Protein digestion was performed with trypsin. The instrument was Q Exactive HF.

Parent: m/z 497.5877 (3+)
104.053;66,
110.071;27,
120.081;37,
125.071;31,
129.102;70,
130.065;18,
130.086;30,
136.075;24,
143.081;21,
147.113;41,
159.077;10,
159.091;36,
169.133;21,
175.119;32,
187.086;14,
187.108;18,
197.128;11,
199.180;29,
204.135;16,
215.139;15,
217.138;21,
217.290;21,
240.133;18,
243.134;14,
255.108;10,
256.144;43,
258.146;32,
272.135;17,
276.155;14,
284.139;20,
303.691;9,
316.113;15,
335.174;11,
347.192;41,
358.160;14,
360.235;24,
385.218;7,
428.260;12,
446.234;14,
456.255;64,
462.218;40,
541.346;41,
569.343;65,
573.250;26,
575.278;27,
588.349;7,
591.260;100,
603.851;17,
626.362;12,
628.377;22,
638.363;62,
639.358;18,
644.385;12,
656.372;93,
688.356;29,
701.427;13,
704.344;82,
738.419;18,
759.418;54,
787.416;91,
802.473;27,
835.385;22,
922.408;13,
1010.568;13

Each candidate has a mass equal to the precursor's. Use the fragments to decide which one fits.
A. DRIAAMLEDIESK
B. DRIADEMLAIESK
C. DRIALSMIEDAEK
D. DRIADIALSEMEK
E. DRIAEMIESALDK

Select C (DRIALSMIEDAEK). A count of matched b and y ions gives 5 for A, 5 for B, 14 for C, 6 for D and 5 for E.

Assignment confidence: almost certain
Matched peaks:
104.053,M immonium
129.102,y1-H2O
130.086,y1-NH3
147.113,y1
215.139,int. IE-CO
243.134,int. IE
255.108,b2-NH3
258.146,y2-H2O
272.135,b2
276.155,y2
316.113,int. EDA
347.192,y3
358.160,int. IED
385.218,b3
428.260,a4
456.255,b4
462.218,y4
541.346,a5
569.343,b5
573.250,y5-H2O
591.260,y5
628.377,a6
638.363,b6-H2O
656.372,b6
704.344,y6
759.418,a7
787.416,b7
835.385,y7
922.408,y8